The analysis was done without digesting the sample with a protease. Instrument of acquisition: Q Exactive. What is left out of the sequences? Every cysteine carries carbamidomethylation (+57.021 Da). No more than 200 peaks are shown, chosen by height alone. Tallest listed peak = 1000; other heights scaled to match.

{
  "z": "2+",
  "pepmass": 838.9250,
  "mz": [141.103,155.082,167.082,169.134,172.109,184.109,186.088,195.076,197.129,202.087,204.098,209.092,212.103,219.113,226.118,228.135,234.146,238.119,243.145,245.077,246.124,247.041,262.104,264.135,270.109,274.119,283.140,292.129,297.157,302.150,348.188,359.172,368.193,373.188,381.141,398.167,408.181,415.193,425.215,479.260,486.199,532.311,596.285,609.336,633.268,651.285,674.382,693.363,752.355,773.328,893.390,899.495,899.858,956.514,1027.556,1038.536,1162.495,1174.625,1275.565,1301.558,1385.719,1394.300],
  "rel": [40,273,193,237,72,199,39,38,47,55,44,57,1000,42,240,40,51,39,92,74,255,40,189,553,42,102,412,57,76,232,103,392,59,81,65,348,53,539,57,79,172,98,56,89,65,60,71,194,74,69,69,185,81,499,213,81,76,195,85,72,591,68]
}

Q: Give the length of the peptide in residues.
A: Number of residues: 16.

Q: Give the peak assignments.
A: 226.118 int. AGP; 234.146 y2; 264.135 a2; 274.119 b2-H2O; 283.140 int. GPQ; 292.129 b2; 297.157 int. PQA; 348.188 y3; 359.172 int. PNF; 368.193 int. PQAA; 373.188 int. FAGP; 486.199 b4-NH3; 532.311 y5; 633.268 b5-NH3; 674.382 y7; 693.363 y14^2+; 899.495 y9; 956.514 y10; 1027.556 y11; 1174.625 y12; 1385.719 y14

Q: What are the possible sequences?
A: QYPNFAGPQAALANKS
Reliability: 99%